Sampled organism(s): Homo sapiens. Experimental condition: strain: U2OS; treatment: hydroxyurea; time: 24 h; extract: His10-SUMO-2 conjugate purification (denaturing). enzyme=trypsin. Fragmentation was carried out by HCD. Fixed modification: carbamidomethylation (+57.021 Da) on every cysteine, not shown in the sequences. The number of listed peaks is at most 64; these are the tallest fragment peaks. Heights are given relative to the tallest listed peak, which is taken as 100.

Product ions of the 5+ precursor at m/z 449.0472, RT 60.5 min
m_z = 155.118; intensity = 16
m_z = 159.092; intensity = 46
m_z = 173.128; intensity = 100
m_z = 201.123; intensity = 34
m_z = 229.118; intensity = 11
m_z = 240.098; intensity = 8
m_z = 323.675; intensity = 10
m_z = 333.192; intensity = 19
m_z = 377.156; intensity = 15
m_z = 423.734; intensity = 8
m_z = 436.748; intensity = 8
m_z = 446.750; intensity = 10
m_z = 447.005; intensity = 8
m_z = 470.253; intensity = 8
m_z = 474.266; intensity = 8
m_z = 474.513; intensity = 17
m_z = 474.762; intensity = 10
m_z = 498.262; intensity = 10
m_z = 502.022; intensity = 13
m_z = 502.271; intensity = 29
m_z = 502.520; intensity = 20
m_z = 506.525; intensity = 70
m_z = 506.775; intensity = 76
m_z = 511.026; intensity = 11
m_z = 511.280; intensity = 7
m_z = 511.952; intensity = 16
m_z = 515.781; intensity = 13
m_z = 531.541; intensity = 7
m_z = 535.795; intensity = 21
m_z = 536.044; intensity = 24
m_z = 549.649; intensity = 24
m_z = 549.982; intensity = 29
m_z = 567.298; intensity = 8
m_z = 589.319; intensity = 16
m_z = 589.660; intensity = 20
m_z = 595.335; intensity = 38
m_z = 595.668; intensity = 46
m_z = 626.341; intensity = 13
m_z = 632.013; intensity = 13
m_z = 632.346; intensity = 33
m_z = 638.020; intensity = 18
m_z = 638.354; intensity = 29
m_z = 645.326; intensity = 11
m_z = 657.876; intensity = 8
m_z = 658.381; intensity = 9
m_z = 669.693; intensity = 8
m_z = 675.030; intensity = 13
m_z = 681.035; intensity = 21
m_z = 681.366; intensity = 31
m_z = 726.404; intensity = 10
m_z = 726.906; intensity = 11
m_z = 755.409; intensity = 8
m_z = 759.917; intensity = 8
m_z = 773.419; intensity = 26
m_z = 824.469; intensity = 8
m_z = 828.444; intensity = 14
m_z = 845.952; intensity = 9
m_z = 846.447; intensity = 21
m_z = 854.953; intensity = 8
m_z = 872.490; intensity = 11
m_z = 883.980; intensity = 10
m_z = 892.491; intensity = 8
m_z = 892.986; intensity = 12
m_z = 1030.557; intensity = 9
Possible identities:
* TVEQHLRLSFGTVFRHWK 99%
Molecular formula: C104H157N31O25; Backbone bonds with an ion: 11 of 17; Source protein: Zinc finger MYM-type protein 2 (ZMYM2, Q9UBW7); Position in protein: 1231-1248; Species: Homo sapiens; Precursor neutral mass: 2240.200 Da
Ions assigned:
173.128 a2
506.775 y8-H2O^2+
595.668 y14^3+ isotope
159.092 imm. W
595.335 y14^3+
201.123 b2
681.366 y16^3+ isotope
638.354 y15^3+ isotope
549.982 y13^3+ isotope
773.419 y5
549.649 y13^3+
681.035 y16^3+
846.447 b7-H2O
333.192 y2
638.020 y15^3+
589.319 y9^2+
511.952 y12^3+
515.781 y8^2+
892.986 y14^2+ isotope
872.490 y6
229.118 VE internal
883.980 y14-NH3^2+
1030.557 y8
470.253 y3
892.491 y14^2+
436.748 y6^2+
423.734 b7-H2O^2+